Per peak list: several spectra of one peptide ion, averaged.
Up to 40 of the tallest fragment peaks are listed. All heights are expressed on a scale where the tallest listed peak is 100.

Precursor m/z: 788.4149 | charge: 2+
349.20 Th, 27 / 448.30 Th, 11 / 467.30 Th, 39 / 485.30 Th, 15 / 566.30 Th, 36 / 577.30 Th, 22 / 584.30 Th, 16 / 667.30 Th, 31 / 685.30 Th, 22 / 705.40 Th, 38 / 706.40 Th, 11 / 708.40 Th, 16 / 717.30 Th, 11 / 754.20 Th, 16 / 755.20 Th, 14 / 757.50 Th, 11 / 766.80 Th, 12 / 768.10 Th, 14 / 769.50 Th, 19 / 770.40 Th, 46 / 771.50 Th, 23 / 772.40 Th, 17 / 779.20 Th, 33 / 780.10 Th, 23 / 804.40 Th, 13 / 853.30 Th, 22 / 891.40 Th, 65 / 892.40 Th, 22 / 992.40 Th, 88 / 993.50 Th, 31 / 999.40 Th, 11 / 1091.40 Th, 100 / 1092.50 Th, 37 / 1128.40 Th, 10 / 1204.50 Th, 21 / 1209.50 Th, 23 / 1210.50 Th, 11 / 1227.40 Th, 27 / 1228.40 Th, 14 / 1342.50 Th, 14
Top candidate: AAAGTIVTSVQEVDSK
Certainty: 99%
Modifications: none
Theoretical neutral mass: 1574.8152 Da
Order not fixed by the main ion series: A3-T5, S15-K16
Fragment matches: [(349.20, "y3"), (448.30, "y4"), (577.30, "y5"), (705.40, "y6"), (804.40, "y7"), (891.40, "y8"), (992.40, "y9"), (1091.40, "y10"), (1204.50, "y11"), (717.30, "y14++"), (485.30, "b6"), (584.30, "b7"), (685.30, "b8"), (999.40, "b11"), (1128.40, "b12"), (1227.40, "b13"), (1342.50, "b14"), (467.30, "b6-H2O"), (566.30, "b7-H2O"), (667.30, "b8-H2O"), (853.30, "b10-H2O"), (1209.50, "b13-H2O"), (779.20, "prec-H2O++"), (706.40, "y6 iso1"), (892.40, "y8 iso1"), (993.50, "y9 iso1"), (1092.50, "y10 iso1"), (1210.50, "b13-H2O iso1"), (1228.40, "b13 iso1")]

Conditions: The sample was prepared from Rattus norvegicus. For these spectra the fragmentation method was CID. The fragment scans are low resolution (about ±0.5 m/z).